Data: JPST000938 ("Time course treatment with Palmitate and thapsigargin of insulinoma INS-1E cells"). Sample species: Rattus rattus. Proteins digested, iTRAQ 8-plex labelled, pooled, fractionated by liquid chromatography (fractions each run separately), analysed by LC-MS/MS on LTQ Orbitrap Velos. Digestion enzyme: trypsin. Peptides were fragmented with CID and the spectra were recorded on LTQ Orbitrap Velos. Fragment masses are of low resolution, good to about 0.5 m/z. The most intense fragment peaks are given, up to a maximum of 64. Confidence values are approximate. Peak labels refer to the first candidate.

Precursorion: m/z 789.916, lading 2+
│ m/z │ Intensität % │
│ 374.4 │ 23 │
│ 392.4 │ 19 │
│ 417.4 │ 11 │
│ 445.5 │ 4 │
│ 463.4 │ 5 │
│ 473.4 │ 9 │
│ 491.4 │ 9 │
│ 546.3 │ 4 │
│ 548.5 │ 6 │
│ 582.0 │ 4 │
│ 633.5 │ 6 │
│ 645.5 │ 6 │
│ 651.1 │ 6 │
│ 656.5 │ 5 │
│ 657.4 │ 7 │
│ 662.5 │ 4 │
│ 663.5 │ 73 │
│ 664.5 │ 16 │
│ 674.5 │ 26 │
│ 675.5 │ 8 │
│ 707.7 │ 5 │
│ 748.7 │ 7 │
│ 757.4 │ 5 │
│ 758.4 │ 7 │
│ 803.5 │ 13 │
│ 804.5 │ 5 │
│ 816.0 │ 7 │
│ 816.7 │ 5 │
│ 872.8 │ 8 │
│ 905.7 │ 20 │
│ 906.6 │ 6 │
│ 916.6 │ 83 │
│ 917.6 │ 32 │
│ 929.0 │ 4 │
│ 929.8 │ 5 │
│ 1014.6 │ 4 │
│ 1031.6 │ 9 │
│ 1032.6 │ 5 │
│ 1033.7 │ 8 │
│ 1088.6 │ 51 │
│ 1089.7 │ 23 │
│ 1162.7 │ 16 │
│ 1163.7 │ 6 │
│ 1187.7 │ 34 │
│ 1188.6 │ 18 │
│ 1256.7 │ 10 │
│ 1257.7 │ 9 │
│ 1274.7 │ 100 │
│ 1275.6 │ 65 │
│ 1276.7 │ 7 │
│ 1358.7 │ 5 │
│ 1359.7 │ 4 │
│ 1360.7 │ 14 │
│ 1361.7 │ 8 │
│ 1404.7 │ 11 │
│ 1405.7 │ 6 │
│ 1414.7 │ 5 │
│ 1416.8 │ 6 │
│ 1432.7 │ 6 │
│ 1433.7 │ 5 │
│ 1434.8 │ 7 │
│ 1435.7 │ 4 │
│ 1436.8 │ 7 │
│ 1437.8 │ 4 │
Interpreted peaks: y3 at 417.4; y4 at 546.3; y5 at 674.5; y6 at 803.5; y7 at 916.6; y8 at 1031.6; y9 at 1088.6; y10 at 1187.7; b1 at 392.4; b2 at 491.4; b3 at 548.5; b4 at 663.5; b6 at 905.7; b7 at 1033.7; b8 at 1162.7; b10 at 1404.7; y5-H2O at 656.5; y5-NH3 at 657.4; y8-NH3 at 1014.6; b2-H2O at 473.4; b4-H2O at 645.5; a2 at 463.4; b4 iso1 at 664.5; y5 iso1 at 675.5; y6 iso1 at 804.5; b6 iso1 at 906.6; y7 iso1 at 917.6; y8 iso1 at 1032.6; y9 iso1 at 1089.7; b8 iso1 at 1163.7; y10 iso1 at 1188.6; b10 iso1 at 1405.7
Interpretation: (itraq8)-SVGDIEQELER
Match confidence: 99%
Other contenders: none found
Elemental formula: C59[13C]7H111N18[15N]O25
Monoisotopic mass: 1577.8204 Da
Intensity explained: 60%
Neutral mass: 1577.817 Da